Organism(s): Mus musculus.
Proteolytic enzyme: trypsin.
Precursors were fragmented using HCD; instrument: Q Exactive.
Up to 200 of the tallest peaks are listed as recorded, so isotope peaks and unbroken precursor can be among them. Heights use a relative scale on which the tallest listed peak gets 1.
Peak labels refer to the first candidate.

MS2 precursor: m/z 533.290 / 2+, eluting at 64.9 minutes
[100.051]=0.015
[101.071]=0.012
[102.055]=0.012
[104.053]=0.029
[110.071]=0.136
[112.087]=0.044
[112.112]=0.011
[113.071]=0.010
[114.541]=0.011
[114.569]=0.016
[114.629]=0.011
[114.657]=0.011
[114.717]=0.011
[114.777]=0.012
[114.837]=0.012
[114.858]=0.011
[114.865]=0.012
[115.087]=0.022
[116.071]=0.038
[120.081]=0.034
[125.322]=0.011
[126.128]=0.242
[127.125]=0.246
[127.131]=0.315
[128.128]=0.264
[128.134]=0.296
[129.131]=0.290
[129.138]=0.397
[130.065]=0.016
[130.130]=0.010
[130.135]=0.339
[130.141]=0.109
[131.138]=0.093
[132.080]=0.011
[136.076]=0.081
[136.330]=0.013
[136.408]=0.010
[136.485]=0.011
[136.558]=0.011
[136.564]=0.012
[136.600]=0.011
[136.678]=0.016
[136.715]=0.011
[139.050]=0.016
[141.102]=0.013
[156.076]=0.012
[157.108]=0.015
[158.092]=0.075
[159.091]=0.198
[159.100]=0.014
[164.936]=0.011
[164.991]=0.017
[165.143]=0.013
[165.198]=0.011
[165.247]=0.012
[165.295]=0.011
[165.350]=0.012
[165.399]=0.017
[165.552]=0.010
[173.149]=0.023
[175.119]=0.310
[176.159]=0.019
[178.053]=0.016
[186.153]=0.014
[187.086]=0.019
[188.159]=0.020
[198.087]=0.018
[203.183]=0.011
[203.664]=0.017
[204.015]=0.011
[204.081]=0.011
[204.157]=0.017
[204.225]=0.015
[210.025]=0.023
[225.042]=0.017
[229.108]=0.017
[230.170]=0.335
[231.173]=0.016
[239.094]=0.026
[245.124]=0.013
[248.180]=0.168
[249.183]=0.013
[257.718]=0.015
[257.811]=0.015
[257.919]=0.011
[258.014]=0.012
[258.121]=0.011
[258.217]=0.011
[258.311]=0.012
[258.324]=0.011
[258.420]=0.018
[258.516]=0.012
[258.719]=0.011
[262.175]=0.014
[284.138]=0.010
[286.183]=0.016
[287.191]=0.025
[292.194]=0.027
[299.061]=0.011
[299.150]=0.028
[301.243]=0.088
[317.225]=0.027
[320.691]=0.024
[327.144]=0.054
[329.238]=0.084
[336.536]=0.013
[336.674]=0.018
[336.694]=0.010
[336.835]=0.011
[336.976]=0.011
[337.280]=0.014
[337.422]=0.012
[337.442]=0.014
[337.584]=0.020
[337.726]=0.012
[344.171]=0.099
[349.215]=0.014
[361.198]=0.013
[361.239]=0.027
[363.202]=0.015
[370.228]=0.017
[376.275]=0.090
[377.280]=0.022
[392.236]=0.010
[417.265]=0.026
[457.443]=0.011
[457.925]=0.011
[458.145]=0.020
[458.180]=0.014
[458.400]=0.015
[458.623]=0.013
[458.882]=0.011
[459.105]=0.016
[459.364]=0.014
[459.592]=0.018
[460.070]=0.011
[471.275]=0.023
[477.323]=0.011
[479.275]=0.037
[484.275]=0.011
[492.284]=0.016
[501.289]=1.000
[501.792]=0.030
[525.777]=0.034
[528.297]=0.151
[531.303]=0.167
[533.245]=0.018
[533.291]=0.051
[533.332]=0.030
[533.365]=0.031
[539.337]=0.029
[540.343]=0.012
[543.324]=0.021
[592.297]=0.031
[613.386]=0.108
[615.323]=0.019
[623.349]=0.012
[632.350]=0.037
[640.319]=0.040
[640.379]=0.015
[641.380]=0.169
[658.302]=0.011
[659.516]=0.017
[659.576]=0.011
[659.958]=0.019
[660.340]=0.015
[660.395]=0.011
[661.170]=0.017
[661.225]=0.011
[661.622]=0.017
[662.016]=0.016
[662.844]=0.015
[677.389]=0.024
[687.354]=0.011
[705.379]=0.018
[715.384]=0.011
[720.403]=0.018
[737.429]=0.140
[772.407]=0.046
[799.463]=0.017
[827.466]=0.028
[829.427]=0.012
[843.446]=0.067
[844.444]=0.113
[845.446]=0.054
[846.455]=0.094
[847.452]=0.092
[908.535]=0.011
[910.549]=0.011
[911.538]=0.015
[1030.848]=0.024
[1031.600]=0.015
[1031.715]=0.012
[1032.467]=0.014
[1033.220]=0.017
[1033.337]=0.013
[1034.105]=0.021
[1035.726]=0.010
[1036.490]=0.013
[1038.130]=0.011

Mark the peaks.
175.119 → y1
361.198 → y2
531.303 → y4
632.350 → y5
287.191 → b1
592.297 → b4
705.379 → b5
157.108 → y1-H2O
158.092 → y1-NH3
344.171 → y2-NH3
615.323 → y5-NH3
715.384 → y6-CH4SO
370.228 → b2-CH4SO
471.275 → b3-CH4SO
528.297 → b4-CH4SO
641.380 → b5-CH4SO
501.289 → precursor-CH4SO(2+)
533.291 → precursor(2+)
104.053 → M immonium
112.087 → R-NH3 immonium
159.091 → W immonium
230.170 → intact tag
126.128 → tag reporter
127.125 → tag reporter
127.131 → tag reporter
128.128 → tag reporter
128.134 → tag reporter
129.131 → tag reporter
129.138 → tag reporter
130.130 → tag reporter
130.135 → tag reporter
130.141 → tag reporter
131.138 → tag reporter
231.173 → intact tag 13C
501.792 → precursor-CH4SO(2+) 13C

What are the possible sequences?
[+229.1629]-GM[+15.9949]TGIWR [0.99]

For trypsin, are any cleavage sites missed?
The peptide contains none.

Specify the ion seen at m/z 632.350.
Ion: y5. m/z: 632.350. Corresponds to the last 5 residues (TGIWR), charge 1+.

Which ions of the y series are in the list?
y1, y2, y4 and y5.